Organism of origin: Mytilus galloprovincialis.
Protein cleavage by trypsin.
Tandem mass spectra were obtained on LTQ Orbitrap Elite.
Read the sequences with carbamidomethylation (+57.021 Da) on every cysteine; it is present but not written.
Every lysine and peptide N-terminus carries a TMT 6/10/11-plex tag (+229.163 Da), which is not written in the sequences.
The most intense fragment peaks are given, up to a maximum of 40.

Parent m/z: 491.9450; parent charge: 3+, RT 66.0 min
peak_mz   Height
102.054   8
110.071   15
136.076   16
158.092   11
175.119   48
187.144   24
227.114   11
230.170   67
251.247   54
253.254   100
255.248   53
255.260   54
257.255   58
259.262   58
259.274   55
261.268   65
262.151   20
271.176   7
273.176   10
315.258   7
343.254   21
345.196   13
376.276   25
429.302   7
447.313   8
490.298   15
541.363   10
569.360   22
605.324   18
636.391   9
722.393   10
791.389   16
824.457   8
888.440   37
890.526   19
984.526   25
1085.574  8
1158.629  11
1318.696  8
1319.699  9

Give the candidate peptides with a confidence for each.
1. LSRPGEDTTIR	confident, 99%

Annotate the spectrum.
m/z 102.054: immonium E
m/z 158.092: y1-NH3
m/z 175.119: y1
m/z 230.170: intact tag
m/z 271.176: y2-NH3
m/z 315.258: a1
m/z 343.254: b1
m/z 490.298: y4
m/z 569.360: b3-NH3
m/z 605.324: y5
m/z 791.389: y7
m/z 888.440: y8
m/z 984.526: b7
m/z 1085.574: b8

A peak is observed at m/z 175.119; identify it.
At m/z 175.119: y1, corresponding to the last residue (R), charge 1+.

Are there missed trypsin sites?
No, none.